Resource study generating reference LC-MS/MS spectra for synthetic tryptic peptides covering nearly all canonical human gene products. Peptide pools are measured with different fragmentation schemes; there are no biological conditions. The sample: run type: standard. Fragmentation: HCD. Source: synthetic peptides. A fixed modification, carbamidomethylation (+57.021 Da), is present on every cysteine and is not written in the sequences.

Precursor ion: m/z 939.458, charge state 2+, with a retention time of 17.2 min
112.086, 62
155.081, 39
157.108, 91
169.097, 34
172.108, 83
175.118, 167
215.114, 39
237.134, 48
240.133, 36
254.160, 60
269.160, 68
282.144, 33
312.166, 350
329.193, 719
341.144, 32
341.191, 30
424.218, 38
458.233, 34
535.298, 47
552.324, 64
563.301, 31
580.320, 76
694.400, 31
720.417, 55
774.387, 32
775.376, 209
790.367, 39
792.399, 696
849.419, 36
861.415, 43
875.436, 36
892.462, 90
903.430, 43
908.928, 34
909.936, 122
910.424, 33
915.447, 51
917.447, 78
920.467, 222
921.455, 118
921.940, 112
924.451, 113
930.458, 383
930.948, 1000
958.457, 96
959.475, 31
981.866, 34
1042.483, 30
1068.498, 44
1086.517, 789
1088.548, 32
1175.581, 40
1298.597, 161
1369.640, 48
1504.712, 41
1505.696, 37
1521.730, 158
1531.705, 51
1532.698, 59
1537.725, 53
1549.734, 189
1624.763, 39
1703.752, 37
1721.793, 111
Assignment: RPSPAAPDGAPASGTSEPGR (99%)
Cleavages seen: 14 of 19
What each peak is:
| m/z | ion |
|---|---|
| 175.118 | y1 +R |
| 329.193 | y3 +PG |
| 458.233 | y4 +E |
| 790.367 | y8 |
| 861.415 | y9 +A |
| 958.457 | y10 +P |
| 1086.517 | y12 +GA |
| 1298.597 | y14 +PD |
| 1369.640 | y15 +A |
| 1537.725 | y17 +PA |
| 1624.763 | y18 +S |
| 1721.793 | y19 +P |
| 254.160 | b2 +RP |
| 341.191 | b3 +S |
| 580.320 | b6 +PAA |
| 792.399 | b8 +PD |
| 849.419 | b9 +G |
| 920.467 | b10 +A |
| 1088.548 | b12 +PA |
| 1175.581 | b13 +S |
| 1549.734 | b17 |
| 775.376 | b17++ |
| 157.108 | y1-H2O |
| 215.114 | y2-NH3 |
| 312.166 | y3-NH3 |
| 1068.498 | y12-H2O |
| 237.134 | b2-NH3 |
| 563.301 | b6-NH3 |
| 774.387 | b8-H2O |
| 903.430 | b10-NH3 |
| 1531.705 | b17-H2O |
| 1532.698 | b17-NH3 |
| 552.324 | a6 |
| 892.462 | a10 |
| 1521.730 | a17 |
| 930.458 | prec-H2O++ |
| 930.948 | prec-NH3++ |
| 155.081 | int. PG |
| 169.097 | int. PA |
| 240.133 | int. PAA |
| 282.144 | int. PSP |
| 341.144 | int. APDG |
| 424.218 | int. PSPAA |
| 112.086 | immonium R-NH3 |